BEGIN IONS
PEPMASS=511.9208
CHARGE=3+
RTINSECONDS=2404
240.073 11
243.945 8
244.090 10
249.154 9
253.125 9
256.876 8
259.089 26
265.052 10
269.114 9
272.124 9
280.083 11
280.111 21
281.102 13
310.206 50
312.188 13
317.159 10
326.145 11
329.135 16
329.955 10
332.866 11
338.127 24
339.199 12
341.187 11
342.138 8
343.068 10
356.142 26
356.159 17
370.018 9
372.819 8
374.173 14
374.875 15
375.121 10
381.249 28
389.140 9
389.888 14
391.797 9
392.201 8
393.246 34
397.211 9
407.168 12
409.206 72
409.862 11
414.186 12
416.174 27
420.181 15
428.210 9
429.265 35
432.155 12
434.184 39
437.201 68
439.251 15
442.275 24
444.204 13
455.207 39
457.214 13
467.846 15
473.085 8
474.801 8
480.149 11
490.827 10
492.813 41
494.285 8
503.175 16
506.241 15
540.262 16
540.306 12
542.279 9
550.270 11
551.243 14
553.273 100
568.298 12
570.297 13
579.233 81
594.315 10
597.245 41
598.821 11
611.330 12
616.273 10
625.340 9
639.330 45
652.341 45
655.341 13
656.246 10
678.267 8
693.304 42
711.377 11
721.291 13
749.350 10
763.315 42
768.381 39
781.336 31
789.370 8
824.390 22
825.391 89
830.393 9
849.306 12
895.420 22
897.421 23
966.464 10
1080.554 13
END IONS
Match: EEPVLAAGDVC(+57.02)FVK
Estimated confidence: 99%
Modified residues: carbamidomethylation on C11; Elemental formula: C68H108N16O22S; Intensity explained: 29%; Cleavages seen: 9 of 13; Neutral mass: 1532.741 Da
Labelled peaks:
553.273 → y4
437.201 → b4-H2O
652.341 → y5
639.330 → b6
455.207 → b4
393.246 → y3
381.249 → internal PVLA
259.089 → b2
356.142 → b3
338.127 → b3-H2O
824.390 → y7
895.420 → y8
439.251 → internal EPVL
506.241 → parent-NH3+++
611.330 → a6
407.168 → internal VC(+57.02)F
568.298 → b5
966.464 → y9
244.090 → internal AGD
749.350 → y6-H2O
272.124 → internal GDV

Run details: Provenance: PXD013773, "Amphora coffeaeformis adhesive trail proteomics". The sample was prepared from Amphora coffeiformis. Recorded for this sample: material: adhesive trail material; extract: purified HMW component; treatment: anhydrous HF; method: Impact HD QTOF, 60 min gradient. For digestion, trypsin was used.